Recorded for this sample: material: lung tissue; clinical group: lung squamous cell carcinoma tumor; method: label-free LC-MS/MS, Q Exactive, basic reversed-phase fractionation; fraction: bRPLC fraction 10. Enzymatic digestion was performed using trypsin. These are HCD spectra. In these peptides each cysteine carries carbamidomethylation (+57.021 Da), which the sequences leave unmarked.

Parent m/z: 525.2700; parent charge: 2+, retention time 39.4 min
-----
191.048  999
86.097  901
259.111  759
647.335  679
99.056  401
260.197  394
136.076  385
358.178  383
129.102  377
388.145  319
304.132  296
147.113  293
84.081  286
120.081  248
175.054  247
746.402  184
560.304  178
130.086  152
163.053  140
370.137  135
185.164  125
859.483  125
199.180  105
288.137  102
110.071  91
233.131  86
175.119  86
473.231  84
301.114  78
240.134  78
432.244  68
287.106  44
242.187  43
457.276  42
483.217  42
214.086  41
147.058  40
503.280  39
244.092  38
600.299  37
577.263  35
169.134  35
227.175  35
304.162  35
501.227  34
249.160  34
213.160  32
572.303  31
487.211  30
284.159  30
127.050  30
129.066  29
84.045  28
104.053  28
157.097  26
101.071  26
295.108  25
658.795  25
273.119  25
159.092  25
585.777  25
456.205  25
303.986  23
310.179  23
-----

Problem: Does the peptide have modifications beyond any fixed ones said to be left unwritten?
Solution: Yes; carbamylation on the N-terminus and oxidation on M1.

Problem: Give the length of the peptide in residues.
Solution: Residues: 10.

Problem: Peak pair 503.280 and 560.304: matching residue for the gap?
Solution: The two peaks differ by 57.024; this matches glycine (G), residue mass 57.021.

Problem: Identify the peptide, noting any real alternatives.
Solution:
1) [Carbamyl]-M[Oxidation]LVSGAGDIK, very high

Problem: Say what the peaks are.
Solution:
imm K-NH3: 84.08
imm L/I: 86.10
int. GA-CO: 101.07
imm M: 104.05
int. GA: 129.07
y1-H2O: 129.10
y1-NH3: 130.09
y1: 147.11
a1: 163.05
int. LV-CO: 185.16
b1: 191.05
int. LV: 213.16
b2-CH4SO: 240.13
y2-H2O: 242.19
int. AGD: 244.09
y2: 260.20
int. SGAG: 273.12
int. GAGD: 301.11
b2: 304.13
y4: 432.24
y5: 503.28
y6: 560.30
y7: 647.34
y8: 746.40
y9: 859.48

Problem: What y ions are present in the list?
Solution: y1, y2, y4, y5, y6, y7, y8 and y9.